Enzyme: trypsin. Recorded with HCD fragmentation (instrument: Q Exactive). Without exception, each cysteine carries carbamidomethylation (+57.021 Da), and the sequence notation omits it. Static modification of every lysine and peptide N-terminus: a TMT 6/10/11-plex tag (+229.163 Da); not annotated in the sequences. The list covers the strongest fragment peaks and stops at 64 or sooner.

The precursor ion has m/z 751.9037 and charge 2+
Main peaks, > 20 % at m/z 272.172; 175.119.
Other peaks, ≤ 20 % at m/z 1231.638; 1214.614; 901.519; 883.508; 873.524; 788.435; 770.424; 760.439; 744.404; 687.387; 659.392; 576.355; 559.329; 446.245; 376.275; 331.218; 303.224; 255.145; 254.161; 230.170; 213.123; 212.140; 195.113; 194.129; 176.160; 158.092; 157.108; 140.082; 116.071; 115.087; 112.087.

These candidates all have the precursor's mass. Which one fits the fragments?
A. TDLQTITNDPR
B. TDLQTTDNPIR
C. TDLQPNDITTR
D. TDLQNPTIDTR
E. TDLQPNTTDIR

Which one? A, TDLQTITNDPR. b and y ions that find a matching peak: 9 for A, 6 for B, 5 for C, 5 for D and 5 for E.

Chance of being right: 99%
Fragment assignments: 112.087 (immonium R-NH3), 157.108 (y1-H2O), 158.092 (y1-NH3), 175.119 (y1), 230.170 (tag ion), 254.161 (y2-H2O), 255.145 (y2-NH3), 272.172 (y2), 303.224 (a1), 331.218 (b1), 446.245 (b2), 559.329 (b3), 659.392 (a4), 687.387 (b4), 760.439 (a5), 770.424 (b5-H2O), 788.435 (b5), 873.524 (a6), 883.508 (b6-H2O), 901.519 (b6), 1214.614 (b9-NH3), 1231.638 (b9)